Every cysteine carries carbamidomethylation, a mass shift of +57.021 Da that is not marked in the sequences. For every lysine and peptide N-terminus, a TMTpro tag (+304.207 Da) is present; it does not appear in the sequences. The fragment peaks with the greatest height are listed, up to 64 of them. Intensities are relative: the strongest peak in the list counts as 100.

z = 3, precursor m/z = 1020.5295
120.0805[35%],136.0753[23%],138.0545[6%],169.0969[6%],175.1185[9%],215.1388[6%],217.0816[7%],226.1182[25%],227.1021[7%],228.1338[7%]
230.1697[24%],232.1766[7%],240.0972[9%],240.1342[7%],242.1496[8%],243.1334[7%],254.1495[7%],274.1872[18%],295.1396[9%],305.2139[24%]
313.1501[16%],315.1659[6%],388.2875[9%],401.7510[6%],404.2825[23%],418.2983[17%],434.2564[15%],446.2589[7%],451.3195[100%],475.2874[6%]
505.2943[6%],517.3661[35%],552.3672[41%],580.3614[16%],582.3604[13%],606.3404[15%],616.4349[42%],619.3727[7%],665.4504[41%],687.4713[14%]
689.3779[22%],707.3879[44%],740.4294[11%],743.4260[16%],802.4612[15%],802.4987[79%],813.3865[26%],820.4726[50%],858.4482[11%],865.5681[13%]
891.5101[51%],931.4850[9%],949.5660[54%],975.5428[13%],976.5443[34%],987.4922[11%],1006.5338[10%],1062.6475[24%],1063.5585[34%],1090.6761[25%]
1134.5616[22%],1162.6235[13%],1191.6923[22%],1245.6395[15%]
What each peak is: {"y1 +K": 451.3195, "y2 +E": 580.3614, "y3 +Y": 743.4260, "y4 +D": 858.4482, "y5 +E": 987.4922, "y6 +F": 1134.5616, "b1 +V": 404.2825, "b2 +L": 517.3661, "b3 +V": 616.4349, "b4 +A": 687.4713, "b5 +D": 802.4987, "b6 +F": 949.5660, "b7 +L": 1062.6475, "b8 +E": 1191.6923, "int(TI)": 215.1388, "int(DT)": 217.0816, "int(LE)": 243.1334, "immonium F": 120.0805, "immonium Y": 136.0753, "whole tag": 305.2139}
Peptide call: VLVADFLEQNYDTIFEDYEK
Posterior probability: 99%
Mods: only the fixed ones
Precursor mass error: -0.2 ppm
Backbone bonds with an ion: 14 of 19
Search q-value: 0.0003
Organism: Mus musculus
Observed mass: 3058.567 Da

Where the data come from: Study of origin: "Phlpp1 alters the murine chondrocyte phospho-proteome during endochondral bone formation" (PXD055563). Sample: Mus musculus. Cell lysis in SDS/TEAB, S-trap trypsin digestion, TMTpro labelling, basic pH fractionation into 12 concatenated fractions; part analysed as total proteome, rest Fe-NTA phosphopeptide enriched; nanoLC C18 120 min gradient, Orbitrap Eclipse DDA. Sample details: material: chondrocytes; extract: total protein (unenriched); fraction: 04. Proteins were subjected to digestion with trypsin.